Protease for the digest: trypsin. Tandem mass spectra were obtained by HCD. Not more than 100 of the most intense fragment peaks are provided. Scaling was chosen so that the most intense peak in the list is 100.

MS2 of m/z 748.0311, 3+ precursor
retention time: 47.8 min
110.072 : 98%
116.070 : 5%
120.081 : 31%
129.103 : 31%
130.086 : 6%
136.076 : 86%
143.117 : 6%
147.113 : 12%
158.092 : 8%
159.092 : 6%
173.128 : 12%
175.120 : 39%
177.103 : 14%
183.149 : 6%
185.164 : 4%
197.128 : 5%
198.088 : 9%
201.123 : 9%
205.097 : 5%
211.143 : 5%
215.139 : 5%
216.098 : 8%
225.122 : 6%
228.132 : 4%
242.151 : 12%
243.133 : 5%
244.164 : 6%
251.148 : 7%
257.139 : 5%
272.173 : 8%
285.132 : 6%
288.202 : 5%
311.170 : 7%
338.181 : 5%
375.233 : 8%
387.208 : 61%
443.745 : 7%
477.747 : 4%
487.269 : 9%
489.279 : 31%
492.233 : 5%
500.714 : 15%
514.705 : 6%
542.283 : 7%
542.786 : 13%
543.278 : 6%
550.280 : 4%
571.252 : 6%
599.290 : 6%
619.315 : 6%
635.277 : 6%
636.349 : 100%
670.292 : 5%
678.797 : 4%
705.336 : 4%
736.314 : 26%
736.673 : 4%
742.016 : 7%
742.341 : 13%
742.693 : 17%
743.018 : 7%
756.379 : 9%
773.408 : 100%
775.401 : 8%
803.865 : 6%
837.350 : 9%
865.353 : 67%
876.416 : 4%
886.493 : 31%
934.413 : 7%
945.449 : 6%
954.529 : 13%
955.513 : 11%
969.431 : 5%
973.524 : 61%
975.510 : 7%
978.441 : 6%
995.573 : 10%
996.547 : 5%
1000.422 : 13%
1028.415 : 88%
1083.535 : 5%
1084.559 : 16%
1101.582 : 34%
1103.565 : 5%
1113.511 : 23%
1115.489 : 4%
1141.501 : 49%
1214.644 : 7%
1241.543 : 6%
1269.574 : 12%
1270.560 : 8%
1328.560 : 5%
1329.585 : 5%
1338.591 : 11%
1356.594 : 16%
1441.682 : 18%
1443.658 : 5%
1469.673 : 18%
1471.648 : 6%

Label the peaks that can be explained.
- 175.120: y(1)
- 288.202: y(2)
- 375.233: y(3)
- 489.279: y(4)
- 636.349: y(5)
- 773.408: y(6)
- 387.208: y(6)(2+)
- 886.493: y(7)
- 443.745: y(7)(2+)
- 973.524: y(8)
- 487.269: y(8)(2+)
- 1101.582: y(9)
- 1214.644: y(10)
- 205.097: b(2)
- 492.233: b(4)
- 736.314: b(6)
- 865.353: b(7)
- 1028.415: b(8)
- 514.705: b(8)(2+)
- 1141.501: b(9)
- 571.252: b(9)(2+)
- 1269.574: b(10)
- 635.277: b(10)(2+)
- 1356.594: b(11)
- 678.797: b(11)(2+)
- 1469.673: b(12)
- 803.865: b(13)(2+)
- 934.413: b(15)(2+)
- 158.092: y(1)-NH3
- 619.315: y(5)-NH3
- 756.379: y(6)-NH3
- 955.513: y(8)-H2O
- 1084.559: y(9)-NH3
- 542.283: y(9)-H2O(2+)
- 542.786: y(9)-NH3(2+)
- 945.449: y(15)-NH3(2+)
- 1338.591: b(11)-H2O
- 670.292: b(11)-NH3(2+)
- 969.431: b(16)-NH3(2+)
- 177.103: a(2)
- 1000.422: a(8)
- 1113.511: a(9)
- 1441.682: a(12)
- 742.016: prec-H2O(3+)
- 742.341: prec-NH3(3+)
- 173.128: int(SL-CO)
- 198.088: int(QS-H2O)
- 201.123: int(SL)
- 216.098: int(QS)
- 242.151: int(LQ)
- 251.148: int(LH)
- 257.139: int(HF-CO)
- 285.132: int(HF)
- 338.181: int(SLH)
- 110.072: immonium H
- 120.081: immonium F
- 136.076: immonium Y

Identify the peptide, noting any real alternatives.
* GFMREDEYLQSLHFNSLR (prob. 0.99)

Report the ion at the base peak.
Assignment for m/z 773.408: y(6), i.e. the last 6 residues (HFNSLR), charge 1+.

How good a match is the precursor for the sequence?
Since the calculated m/z is 748.0285, the error works out to +3.5 ppm.

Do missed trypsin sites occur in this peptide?
1, located after R4.